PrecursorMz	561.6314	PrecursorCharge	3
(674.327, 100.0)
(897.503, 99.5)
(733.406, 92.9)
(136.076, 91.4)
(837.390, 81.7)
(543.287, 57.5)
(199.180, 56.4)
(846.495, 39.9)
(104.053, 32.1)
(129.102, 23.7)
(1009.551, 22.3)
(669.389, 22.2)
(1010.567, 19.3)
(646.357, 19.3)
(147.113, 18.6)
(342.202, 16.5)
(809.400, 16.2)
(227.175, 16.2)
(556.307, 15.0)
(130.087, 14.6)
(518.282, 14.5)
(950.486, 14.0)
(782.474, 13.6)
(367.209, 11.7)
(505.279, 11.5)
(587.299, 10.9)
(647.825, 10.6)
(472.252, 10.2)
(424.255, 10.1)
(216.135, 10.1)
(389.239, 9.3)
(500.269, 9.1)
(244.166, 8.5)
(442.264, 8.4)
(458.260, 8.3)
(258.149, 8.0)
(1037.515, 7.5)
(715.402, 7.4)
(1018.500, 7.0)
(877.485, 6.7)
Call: TRDVAMYISKELEK
Certainty: 99%
Competing matches: -
Elemental formula: C73H123N19O24S; Calculated monoisotopic mass: 1681.8709 Da; Mass error: +0.9 ppm; Matched intensity: 69%; Bond coverage: 9 of 13; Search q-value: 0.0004; From protein: Glutamate decarboxylase (CPZ25_017700, A0A4P9CDW7); Taxon: Eubacterium maltosivorans; Measured neutral mass: 1681.872 Da
Fragment ions:
- b6, 674.327
- y6, 733.406
- imm. Y, 136.076
- b7, 837.390
- b5, 543.287
- y7, 846.495
- imm. M, 104.053
- y1-18, 129.102
- y8, 1009.551
- y1, 147.113
- a7, 809.400
- y1-17, 130.087
- y4, 518.282
- b8, 950.486
- y6^2+, 367.209
- y8^2+, 505.279
- b11^2+, 647.825
- b4, 472.252
- internal SK, 216.135
- y3, 389.239
- y4-18, 500.269
- internal ISKE, 458.260
- y2-18, 258.149
- b9, 1037.515
- y6-18, 715.402

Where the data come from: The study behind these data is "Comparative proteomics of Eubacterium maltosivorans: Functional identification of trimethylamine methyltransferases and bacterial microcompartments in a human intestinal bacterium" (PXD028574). Sample organism: Eubacterium maltosivorans. Sample details: material: cells; medium: basal medium with 2.5 g/L peptone and 2.5 g/L yeast extract; treatment: betaine; dose: 20 mM; time: late exponential phase. Enzymatic digestion was performed using trypsin. Fragmentation by HCD; spectra measured on Orbitrap Exploris 480.